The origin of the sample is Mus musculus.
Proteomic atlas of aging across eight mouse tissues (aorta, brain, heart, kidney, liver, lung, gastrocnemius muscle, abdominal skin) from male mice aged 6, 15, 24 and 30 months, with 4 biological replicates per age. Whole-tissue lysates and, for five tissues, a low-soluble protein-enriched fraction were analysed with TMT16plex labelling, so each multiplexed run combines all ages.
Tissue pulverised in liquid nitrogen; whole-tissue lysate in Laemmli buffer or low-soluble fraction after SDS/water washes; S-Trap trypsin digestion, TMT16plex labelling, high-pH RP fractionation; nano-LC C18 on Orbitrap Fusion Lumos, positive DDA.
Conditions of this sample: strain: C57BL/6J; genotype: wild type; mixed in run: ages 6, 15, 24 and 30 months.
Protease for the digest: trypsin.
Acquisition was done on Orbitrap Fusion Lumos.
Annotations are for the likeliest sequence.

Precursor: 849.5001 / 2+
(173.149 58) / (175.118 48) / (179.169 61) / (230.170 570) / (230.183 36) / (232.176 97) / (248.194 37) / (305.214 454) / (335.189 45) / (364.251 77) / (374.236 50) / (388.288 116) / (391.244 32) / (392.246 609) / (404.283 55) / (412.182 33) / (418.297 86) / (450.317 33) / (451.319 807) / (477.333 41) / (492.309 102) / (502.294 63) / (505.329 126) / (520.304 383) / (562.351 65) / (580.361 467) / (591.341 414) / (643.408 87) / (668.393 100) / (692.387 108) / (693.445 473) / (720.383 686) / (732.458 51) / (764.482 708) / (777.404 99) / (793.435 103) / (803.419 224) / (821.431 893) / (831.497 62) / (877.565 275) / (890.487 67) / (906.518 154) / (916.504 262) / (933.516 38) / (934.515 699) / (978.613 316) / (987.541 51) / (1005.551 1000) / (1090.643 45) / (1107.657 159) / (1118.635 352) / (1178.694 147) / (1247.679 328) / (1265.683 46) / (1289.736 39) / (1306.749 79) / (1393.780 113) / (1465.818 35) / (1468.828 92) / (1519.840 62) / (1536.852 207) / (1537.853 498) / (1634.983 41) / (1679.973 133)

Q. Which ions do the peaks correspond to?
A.
ion	m/z
y1 +K(+304.21)	451.319
y2 +E	580.361
y3 +L	693.445
y4 +A	764.482
y5 +I	877.565
y6 +T	978.613
y7 +E	1107.657
y8 +A	1178.694
y9 +Q	1306.749
b1 +(+304.21)-S	392.246
b2 +Q	520.304
b3 +A	591.341
b4 +E	720.383
b5 +T	821.431
b6 +I	934.515
b7 +A	1005.551
b8 +L	1118.635
b9 +E	1247.679
y2-H2O	562.351
y9-NH3	1289.736
b2-H2O	502.294
b5-H2O	803.419
b6-H2O	916.504
b7-H2O	987.541
a1	364.251
a2	492.309
a4	692.387
a5	793.435
a6	906.518
a8	1090.643
tag ion	305.214

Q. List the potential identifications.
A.
* (+304.21)-SQAETIALEK(+304.21) | very strong, 99%

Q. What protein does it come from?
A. Homeobox protein cut-like 1 (Cux1, P53564), residues 155 to 164.

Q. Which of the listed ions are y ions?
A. y1, y2, y3, y4, y5, y6, y7, y8 and y9.

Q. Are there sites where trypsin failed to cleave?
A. Missed cleavages: none.

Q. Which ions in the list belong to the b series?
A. b1, b2, b3, b4, b5, b6, b7, b8 and b9.